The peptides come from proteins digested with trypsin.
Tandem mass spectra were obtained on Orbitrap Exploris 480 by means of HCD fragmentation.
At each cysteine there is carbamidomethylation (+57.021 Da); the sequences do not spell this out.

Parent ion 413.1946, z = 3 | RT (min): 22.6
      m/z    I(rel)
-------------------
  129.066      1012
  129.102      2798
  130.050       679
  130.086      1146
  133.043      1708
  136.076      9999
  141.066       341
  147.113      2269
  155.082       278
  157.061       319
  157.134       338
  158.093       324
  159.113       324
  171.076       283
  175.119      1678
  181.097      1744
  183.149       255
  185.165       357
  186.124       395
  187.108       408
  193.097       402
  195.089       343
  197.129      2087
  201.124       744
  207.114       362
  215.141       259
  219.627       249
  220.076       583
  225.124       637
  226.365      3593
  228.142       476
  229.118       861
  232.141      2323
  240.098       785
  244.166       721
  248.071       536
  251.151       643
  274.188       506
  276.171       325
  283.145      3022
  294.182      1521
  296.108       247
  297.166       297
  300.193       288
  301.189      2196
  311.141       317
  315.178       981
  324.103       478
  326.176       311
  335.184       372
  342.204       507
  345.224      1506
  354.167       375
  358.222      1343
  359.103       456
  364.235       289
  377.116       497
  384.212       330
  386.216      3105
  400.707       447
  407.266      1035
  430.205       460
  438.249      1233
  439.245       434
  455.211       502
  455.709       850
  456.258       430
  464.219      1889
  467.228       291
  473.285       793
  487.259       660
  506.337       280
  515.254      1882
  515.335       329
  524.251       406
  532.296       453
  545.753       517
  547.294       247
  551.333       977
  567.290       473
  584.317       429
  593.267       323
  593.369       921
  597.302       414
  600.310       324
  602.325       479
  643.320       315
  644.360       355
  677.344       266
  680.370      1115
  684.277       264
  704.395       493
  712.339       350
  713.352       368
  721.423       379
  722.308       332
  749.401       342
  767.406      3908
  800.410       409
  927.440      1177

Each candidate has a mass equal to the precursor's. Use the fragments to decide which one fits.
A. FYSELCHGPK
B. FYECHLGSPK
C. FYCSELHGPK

The peptide is FYCSELHGPK (C).

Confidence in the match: very strong
Assignments:
129.102	y1-18
130.086	y1-17
133.043	immonium C(cam)
136.076	immonium Y
147.113	y1
219.627	y4^2+
244.166	y2
276.171	y5^2+
283.145	a2
301.189	y3
311.141	b2
359.103	internal CSE-18
377.116	internal CSE
384.212	y7^2+
438.249	y4
455.211	y8-18^2+
455.709	y8-17^2+
464.219	y8^2+
467.228	internal SELH
545.753	y9^2+
551.333	y5
680.370	y6
749.401	y7-18
767.406	y7
927.440	y8
Likely interfering peptide: RASAEQSVLFK/3 at m/z 412.56, with y2 294.182, b3 315.178, b4 386.216, y3 407.266, y4 506.337, y5 593.369, b6 643.320, y6 721.423